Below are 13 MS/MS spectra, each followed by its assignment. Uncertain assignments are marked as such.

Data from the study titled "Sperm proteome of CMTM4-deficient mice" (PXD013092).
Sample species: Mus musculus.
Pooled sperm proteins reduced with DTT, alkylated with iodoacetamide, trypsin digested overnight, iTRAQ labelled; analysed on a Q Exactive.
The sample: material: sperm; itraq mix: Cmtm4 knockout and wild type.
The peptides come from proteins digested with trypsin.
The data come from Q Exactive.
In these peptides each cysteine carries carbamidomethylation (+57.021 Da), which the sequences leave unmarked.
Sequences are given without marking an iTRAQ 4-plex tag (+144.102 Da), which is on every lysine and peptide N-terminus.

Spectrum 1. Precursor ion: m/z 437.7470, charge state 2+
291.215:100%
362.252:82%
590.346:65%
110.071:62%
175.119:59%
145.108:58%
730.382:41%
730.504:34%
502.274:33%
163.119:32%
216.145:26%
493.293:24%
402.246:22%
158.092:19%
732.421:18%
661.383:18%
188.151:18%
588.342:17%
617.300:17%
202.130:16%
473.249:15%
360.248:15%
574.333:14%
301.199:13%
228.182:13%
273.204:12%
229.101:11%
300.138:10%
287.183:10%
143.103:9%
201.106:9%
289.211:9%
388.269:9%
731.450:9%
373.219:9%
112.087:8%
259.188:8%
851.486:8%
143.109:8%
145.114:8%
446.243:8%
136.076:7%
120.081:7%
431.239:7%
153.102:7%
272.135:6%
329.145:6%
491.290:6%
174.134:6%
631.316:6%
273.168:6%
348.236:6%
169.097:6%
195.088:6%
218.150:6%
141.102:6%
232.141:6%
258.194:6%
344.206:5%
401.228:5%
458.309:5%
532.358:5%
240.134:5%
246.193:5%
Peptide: LDAQGAR [probable]
Bond coverage: 4 of 6; Protein match: Pyruvate dehydrogenase phosphatase regulatory subunit, mitochondrial (Pdpr, Q7TSQ8); Protein positions: 465-471
Labelled peaks: 112.09 is immonium R-NH3, 145.11 is intact tag, 158.09 is y1-NH3, 175.12 is y1, 258.19 is b1, 373.22 is b2, 431.24 is y4, 502.27 is y5, 617.30 is y6

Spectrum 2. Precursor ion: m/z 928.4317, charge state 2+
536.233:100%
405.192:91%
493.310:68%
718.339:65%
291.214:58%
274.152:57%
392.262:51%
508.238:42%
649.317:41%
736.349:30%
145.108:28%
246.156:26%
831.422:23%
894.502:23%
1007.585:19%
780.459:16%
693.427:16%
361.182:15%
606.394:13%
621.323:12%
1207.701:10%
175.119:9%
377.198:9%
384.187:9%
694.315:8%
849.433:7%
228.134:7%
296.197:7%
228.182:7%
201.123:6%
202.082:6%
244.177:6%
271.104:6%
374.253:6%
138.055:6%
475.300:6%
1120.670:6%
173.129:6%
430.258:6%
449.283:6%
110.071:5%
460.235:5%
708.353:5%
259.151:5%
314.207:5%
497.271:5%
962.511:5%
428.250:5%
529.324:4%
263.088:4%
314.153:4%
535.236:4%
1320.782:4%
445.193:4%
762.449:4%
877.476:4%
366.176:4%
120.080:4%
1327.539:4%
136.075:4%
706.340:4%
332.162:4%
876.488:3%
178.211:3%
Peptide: VWVWTACDFADGER [probable]
Bond coverage: 6 of 13; Protein match: E3 SUMO-protein ligase RanBP2 (Ranbp2, Q9ERU9); Protein positions: 2238-2251
Labelled peaks: 120.08 is immonium F, 145.11 is intact tag, 175.12 is y1, 244.18 is b1, 361.18 is y3, 430.26 is b2, 529.32 is b3, 694.32 is y6, 1327.54 is y11

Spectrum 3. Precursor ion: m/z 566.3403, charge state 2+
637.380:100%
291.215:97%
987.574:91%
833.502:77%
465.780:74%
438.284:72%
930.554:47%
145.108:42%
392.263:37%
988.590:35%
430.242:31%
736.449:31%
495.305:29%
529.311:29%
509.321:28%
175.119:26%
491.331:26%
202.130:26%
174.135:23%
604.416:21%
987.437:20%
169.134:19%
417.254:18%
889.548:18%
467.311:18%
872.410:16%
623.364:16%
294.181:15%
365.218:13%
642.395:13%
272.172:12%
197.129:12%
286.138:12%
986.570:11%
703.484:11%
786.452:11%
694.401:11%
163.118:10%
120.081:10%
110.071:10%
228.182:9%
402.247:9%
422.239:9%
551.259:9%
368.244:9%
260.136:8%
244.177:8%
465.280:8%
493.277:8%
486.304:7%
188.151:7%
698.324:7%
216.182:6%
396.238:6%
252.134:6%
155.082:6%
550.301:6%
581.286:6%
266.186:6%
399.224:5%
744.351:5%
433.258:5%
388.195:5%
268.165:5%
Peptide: GPPVAGAFK [secure]
Bond coverage: 7 of 8; Protein match: Parkin coregulated gene protein homolog (Pacrg, Q9DAK2); Protein positions: 39-47
Labelled peaks: 120.08 is immonium F, 145.11 is intact tag, 169.13 is int. PV-CO, 174.14 is a1, 197.13 is int. PV, 202.13 is b1, 268.17 is int. PVA, 291.22 is y1, 294.18 is int. PPV, 365.22 is int. PPVA, 368.24 is a3, 396.24 is b3, 417.25 is y7²⁺, 422.24 is int. PPVAG, 438.28 is y2, 465.78 is y8²⁺, 467.31 is a4, 493.28 is int. PPVAGA, 495.31 is b4, 509.32 is y3, 623.36 is b6, 637.38 is y5, 694.40 is b7, 736.45 is y6, 833.50 is y7, 930.55 is y8

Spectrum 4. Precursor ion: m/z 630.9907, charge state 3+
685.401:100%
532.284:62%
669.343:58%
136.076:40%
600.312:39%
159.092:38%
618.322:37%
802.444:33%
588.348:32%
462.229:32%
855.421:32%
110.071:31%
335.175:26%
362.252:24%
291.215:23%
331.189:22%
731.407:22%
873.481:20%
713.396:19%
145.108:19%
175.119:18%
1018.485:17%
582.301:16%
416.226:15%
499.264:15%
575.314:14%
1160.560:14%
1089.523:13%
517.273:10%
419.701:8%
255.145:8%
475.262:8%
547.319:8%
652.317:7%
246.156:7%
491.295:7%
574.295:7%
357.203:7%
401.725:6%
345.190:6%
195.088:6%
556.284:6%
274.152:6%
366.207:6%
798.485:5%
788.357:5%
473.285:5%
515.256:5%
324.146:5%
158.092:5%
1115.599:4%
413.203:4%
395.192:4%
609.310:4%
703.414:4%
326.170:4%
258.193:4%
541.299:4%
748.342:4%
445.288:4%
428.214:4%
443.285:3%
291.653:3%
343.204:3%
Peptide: EAATTIAAYWHGTQAR [secure]
Bond coverage: 14 of 15; Protein match: Unconventional myosin-Ib (Myo1b, P46735); Protein positions: 781-796
Labelled peaks: 110.07 is immonium H, 136.08 is immonium Y, 145.11 is intact tag, 158.09 is y1-NH3, 159.09 is immonium W, 175.12 is y1, 195.09 is int. HG, 246.16 is y2, 274.15 is b1, 324.15 is int. WH, 326.17 is y6-H2O²⁺, 335.18 is y6²⁺, 345.19 is b2, 416.23 is b3, 419.70 is y7-NH3²⁺, 428.21 is y7²⁺, 475.26 is y4, 499.26 is b4-H2O, 515.26 is y5-NH3, 517.27 is b4, 532.28 is y5, 600.31 is b5-H2O, 618.32 is b5, 652.32 is y6-NH3, 669.34 is y6, 703.41 is a6, 713.40 is b6-H2O, 731.41 is b6, 802.44 is b7, 855.42 is y7, 873.48 is b8, 1018.49 is y8, 1089.52 is y9, 1160.56 is y10

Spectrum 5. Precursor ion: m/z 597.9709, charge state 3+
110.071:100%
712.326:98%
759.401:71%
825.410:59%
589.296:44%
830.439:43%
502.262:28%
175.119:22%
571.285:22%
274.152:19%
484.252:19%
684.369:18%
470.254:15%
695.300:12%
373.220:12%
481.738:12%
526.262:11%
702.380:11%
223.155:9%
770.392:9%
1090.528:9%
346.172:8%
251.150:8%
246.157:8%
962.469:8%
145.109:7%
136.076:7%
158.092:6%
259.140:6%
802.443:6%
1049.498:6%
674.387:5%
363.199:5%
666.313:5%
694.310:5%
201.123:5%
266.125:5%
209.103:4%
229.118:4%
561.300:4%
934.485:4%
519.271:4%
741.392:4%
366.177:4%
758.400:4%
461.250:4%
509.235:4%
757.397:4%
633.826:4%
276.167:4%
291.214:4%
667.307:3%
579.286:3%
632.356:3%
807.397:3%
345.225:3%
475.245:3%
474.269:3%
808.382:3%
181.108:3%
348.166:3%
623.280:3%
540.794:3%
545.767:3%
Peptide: LLEESNMELEERR [favoured]
Labelled peaks: 145.11 is intact tag, 158.09 is y1-NH3, 175.12 is y1, 481.74 is y7²⁺, 571.29 is y4-H2O, 589.30 is y4, 684.37 is y5-H2O, 702.38 is y5, 802.44 is a6, 830.44 is b6, 962.47 is y7, 1090.53 is b8

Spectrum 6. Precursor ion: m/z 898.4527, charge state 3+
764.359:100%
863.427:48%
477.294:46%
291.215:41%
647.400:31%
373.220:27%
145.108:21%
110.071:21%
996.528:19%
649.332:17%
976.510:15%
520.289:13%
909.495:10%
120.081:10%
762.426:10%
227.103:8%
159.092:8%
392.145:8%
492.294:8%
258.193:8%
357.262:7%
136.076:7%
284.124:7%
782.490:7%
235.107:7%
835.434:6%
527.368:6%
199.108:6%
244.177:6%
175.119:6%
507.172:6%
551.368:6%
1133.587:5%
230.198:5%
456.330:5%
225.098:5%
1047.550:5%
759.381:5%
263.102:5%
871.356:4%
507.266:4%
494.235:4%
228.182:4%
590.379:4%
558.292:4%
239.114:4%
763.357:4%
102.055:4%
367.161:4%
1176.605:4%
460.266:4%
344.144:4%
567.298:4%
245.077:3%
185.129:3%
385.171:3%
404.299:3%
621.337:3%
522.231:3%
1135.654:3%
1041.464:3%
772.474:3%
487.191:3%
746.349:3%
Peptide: IDFEDVIAEPEGTHSFDGIWK [secure]
Bond coverage: 17 of 20; Protein match: Caveolin-1 (Cav1, P49817); Protein positions: 66-86
Labelled peaks: 102.06 is immonium E, 110.07 is immonium H, 120.08 is immonium F, 145.11 is intact tag, 159.09 is immonium W, 185.13 is int. IA, 199.11 is int. EP-CO, 225.10 is int. HS, 227.10 is int. EP, 230.20 is a1, 235.11 is int. SF, 239.11 is int. TH, 245.08 is int. ED, 258.19 is b1, 263.10 is int. DF, 284.12 is int. PEG, 291.22 is y1, 344.14 is int. EDV, 373.22 is b2, 385.17 is int. PEGT, 392.15 is int. DFE, 460.27 is y2-NH3, 477.29 is y2, 487.19 is int. HSFD, 492.29 is a3, 507.17 is int. DFED, 520.29 is b3, 522.23 is int. PEGTH, 558.29 is y8-H2O²⁺, 567.30 is y8²⁺, 590.38 is y3, 621.34 is a4, 647.40 is y4, 649.33 is b4, 746.35 is b5-H2O, 759.38 is y12²⁺, 762.43 is y5, 764.36 is b5, 835.43 is a6, 863.43 is b6, 909.50 is y6, 976.51 is b7, 996.53 is y7, 1047.55 is b8, 1133.59 is y8

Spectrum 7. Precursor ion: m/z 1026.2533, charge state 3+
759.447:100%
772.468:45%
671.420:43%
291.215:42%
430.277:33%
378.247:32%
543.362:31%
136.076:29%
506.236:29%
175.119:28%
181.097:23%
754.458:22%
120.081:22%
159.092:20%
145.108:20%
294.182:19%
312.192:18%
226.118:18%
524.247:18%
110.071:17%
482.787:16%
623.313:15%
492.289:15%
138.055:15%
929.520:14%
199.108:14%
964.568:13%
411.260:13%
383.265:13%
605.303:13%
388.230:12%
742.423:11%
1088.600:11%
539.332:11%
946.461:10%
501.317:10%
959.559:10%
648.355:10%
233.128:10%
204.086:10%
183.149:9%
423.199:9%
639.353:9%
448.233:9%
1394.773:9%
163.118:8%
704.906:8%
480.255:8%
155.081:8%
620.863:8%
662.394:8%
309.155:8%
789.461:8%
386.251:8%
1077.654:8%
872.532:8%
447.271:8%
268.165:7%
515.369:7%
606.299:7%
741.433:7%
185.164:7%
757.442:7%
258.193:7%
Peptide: LTALQTPPNNTVPTLVLAESLPGLNSK [secure]
Bond coverage: 14 of 26; Protein match: 4-hydroxyphenylpyruvate dioxygenase-like protein (Hpdl, Q8K248); Protein positions: 214-240
Labelled peaks: 145.11 is intact tag, 155.08 is int. PG, 181.10 is int. TP-H2O, 199.11 is int. TP, 258.19 is b1, 268.17 is int. LPG, 291.22 is y1, 294.18 is y4-H2O²⁺, 309.16 is int. PPN, 312.19 is int. PTL, 378.25 is y2, 411.26 is int. VPTL, 423.20 is int. PPNN, 430.28 is b3, 492.29 is y3, 515.37 is a4, 524.25 is int. PPNNT, 543.36 is b4, 623.31 is int. PPNNTV, 662.39 is y5, 671.42 is b5, 741.43 is y6-H2O, 742.42 is y6-NH3, 754.46 is b6-H2O, 759.45 is y6, 772.47 is b6, 872.53 is y7, 959.56 is y8, 1088.60 is y9, 1394.77 is b12

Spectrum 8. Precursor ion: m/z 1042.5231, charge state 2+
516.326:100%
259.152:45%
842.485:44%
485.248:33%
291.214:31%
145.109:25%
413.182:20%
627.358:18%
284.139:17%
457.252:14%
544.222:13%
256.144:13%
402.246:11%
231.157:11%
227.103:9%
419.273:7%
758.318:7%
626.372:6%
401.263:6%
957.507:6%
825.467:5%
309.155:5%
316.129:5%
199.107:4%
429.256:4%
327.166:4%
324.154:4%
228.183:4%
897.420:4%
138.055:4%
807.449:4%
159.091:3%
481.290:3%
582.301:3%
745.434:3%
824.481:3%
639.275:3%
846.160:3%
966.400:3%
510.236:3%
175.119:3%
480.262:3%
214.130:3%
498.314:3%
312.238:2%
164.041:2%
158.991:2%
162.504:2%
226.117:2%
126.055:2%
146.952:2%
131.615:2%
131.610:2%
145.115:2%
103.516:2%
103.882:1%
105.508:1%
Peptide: NPEPWEMVDPTQPQK [secure]
Bond coverage: 10 of 14; Protein match: Normal mucosa of esophagus-specific gene 1 protein (Nmes1, Q810Q5); Protein positions: 47-61
Labelled peaks: 145.11 is intact tag, 159.09 is immonium W, 199.11 is int. PT, 226.12 is int. QP, 227.10 is int. PE, 231.16 is a1, 256.14 is int. PW-CO, 259.15 is b1, 284.14 is int. PW, 291.21 is y1, 309.16 is int. PTQ-H2O, 316.13 is int. WE, 324.15 is int. PEP, 327.17 is int. PTQ, 401.26 is y2-H2O, 402.25 is y2-NH3, 413.18 is int. EPW, 419.27 is y2, 457.25 is a3, 485.25 is b3, 498.31 is y3-H2O, 510.24 is int. PEPW, 516.33 is y3, 544.22 is int. PWEM, 582.30 is b4, 626.37 is y4-H2O, 627.36 is y4-NH3, 639.28 is int. PEPWE, 745.43 is y5, 758.32 is int. PWEMVD, 824.48 is y6-H2O, 825.47 is y6-NH3, 842.49 is y6, 897.42 is b6, 957.51 is y7

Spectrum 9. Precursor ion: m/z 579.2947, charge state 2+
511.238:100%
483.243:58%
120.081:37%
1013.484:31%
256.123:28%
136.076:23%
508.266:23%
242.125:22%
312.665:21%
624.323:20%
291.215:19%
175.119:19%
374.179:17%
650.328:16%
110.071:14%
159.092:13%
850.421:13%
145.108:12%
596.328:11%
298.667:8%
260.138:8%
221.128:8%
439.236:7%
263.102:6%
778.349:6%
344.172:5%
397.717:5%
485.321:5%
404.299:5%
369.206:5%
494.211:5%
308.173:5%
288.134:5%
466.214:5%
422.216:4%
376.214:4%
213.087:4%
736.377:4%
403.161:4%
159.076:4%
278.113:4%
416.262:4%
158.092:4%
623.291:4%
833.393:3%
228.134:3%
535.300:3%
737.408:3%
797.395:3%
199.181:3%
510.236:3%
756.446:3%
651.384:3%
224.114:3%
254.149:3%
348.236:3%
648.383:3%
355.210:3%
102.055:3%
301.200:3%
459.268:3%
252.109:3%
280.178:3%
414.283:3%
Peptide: YNLDFWR [secure]
Bond coverage: 6 of 6; Protein match: GDP-L-fucose synthase (Gfus, P23591); Protein positions: 82-88
Labelled peaks: 120.08 is immonium F, 136.08 is immonium Y, 145.11 is intact tag, 158.09 is y1-NH3, 159.09 is immonium W, 175.12 is y1, 280.18 is a1, 308.17 is b1, 344.17 is y2-NH3, 422.22 is b2, 508.27 is y3, 535.30 is b3, 623.29 is y4, 650.33 is b4, 736.38 is y5, 797.40 is b5, 833.39 is y6-NH3, 850.42 is y6

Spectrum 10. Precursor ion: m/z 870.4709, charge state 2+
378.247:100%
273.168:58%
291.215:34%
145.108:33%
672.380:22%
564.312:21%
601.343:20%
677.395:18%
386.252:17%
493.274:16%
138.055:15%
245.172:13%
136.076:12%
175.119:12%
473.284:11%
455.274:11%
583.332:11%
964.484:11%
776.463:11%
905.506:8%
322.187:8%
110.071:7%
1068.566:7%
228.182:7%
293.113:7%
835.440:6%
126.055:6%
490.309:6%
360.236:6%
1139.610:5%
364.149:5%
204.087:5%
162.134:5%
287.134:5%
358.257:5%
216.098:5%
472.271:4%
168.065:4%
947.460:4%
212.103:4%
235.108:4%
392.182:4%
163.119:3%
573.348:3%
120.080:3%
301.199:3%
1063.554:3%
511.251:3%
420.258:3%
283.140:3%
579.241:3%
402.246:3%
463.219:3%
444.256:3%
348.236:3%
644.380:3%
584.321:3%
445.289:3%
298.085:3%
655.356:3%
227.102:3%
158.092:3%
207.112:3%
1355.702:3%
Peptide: QISQAYEVLADSK [secure]
Bond coverage: 12 of 12; Protein match: DnaJ homolog subfamily A member 1 (Dnaja1, P63037); Protein positions: 47-59
Labelled peaks: 136.08 is immonium Y, 145.11 is intact tag, 207.11 is int. AY-CO, 216.10 is int. SQ, 235.11 is int. AY, 245.17 is a1, 273.17 is b1, 287.13 is int. SQA, 291.22 is y1, 293.11 is int. YE, 358.26 is a2, 360.24 is y2-H2O, 364.15 is int. AYE, 378.25 is y2, 386.25 is b2, 392.18 is int. YEV, 444.26 is y7-H2O²⁺, 445.29 is a3, 455.27 is b3-H2O, 463.22 is int. AYEV, 473.28 is b3, 493.27 is y3, 564.31 is y4, 573.35 is a4, 583.33 is b4-H2O, 584.32 is b4-NH3, 601.34 is b4, 644.38 is a5, 655.36 is b5-NH3, 672.38 is b5, 677.40 is y5, 776.46 is y6, 835.44 is b6, 905.51 is y7, 947.46 is b7-NH3, 964.48 is b7, 1063.55 is b8, 1068.57 is y8, 1139.61 is y9

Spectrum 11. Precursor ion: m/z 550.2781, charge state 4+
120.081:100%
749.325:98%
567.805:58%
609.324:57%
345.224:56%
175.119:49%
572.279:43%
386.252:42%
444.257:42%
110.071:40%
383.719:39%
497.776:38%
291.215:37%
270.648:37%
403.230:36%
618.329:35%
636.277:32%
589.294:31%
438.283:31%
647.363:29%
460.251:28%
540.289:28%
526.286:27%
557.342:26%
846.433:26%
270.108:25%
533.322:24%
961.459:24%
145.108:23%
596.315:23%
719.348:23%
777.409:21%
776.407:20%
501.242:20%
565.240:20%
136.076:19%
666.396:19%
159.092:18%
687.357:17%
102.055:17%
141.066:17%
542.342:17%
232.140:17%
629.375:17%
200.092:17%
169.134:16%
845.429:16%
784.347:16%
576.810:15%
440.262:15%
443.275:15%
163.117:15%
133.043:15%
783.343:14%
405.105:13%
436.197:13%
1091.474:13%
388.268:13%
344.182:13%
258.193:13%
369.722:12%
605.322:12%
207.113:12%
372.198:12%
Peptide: NALVSHLDGTTPVCEDIGR [secure]
Bond coverage: 14 of 18; Protein match: Cytochrome b-c1 complex subunit 1, mitochondrial (Uqcrc1, Q9CZ13); Protein positions: 397-415
Labelled peaks: 102.06 is immonium E, 110.07 is immonium H, 133.04 is immonium C(cam), 145.11 is intact tag, 175.12 is y1, 232.14 is y2, 345.22 is y3, 383.72 is b6²⁺, 405.11 is int. CED, 440.26 is b7²⁺, 443.28 is b3, 460.25 is y4, 497.78 is b8²⁺, 526.29 is b9²⁺, 542.34 is b4, 567.81 is b10-H2O²⁺, 576.81 is b10²⁺, 589.29 is y5, 618.33 is b11-H2O²⁺, 629.38 is b5, 749.33 is y6

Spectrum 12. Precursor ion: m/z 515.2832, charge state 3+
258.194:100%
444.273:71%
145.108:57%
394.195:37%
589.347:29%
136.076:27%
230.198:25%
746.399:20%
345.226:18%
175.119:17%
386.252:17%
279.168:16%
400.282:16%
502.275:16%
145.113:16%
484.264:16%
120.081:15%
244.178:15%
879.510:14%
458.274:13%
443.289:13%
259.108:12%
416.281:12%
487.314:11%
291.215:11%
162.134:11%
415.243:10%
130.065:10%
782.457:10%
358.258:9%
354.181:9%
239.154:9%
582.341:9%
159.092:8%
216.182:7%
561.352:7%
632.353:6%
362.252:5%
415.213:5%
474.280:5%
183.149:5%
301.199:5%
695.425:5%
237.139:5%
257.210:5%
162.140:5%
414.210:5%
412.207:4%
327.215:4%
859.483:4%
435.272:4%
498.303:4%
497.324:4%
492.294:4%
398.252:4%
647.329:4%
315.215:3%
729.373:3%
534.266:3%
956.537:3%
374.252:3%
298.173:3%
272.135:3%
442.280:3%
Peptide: GVNSYPSLFIFR [secure]
Bond coverage: 9 of 11; Protein match: DnaJ homolog subfamily C member 10 (Dnajc10, Q9DC23); Protein positions: 197-208
Labelled peaks: 120.08 is immonium F, 136.08 is immonium Y, 145.11 is intact tag, 175.12 is y1, 301.20 is b2, 415.24 is b3, 435.27 is y3, 474.28 is a4, 484.26 is b4-H2O, 502.28 is b4, 582.34 is y4, 647.33 is b5-H2O, 695.43 is y5, 782.46 is y6, 879.51 is y7

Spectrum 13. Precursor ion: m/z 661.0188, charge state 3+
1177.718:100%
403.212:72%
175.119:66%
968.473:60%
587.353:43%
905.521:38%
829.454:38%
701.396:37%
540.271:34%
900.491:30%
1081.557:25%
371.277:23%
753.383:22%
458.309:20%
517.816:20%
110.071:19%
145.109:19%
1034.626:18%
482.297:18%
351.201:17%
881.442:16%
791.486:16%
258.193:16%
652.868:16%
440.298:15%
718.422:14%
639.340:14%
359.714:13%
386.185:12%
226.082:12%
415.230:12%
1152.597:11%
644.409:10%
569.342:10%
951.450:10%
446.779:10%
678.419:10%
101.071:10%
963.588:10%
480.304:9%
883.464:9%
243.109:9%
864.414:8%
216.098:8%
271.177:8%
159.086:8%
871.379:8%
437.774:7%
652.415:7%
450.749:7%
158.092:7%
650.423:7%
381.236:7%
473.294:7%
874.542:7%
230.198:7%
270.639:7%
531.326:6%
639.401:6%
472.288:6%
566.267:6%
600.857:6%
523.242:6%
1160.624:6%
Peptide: ILSENQALSQNVHPMR [secure]
Bond coverage: 14 of 15; Protein match: Cilia- and flagella-associated protein 53 (Cfap53, Q9D439); Protein positions: 490-505
Labelled peaks: 101.07 is immonium Q, 110.07 is immonium H, 145.11 is intact tag, 158.09 is y1-NH3, 175.12 is y1, 216.10 is int. SQ, 230.20 is a1, 243.11 is int. NQ, 258.19 is b1, 270.64 is y4²⁺, 371.28 is b2, 386.19 is y3-NH3, 403.21 is y3, 440.30 is b3-H2O, 458.31 is b3, 523.24 is y4-NH3, 540.27 is y4, 569.34 is b4-H2O, 587.35 is b4, 639.34 is y5, 701.40 is b5, 753.38 is y6, 829.45 is b6, 864.41 is y7-NH3, 881.44 is y7, 883.46 is b7-NH3, 900.49 is b7, 951.45 is y8-NH3, 968.47 is y8, 1081.56 is y9, 1152.60 is y10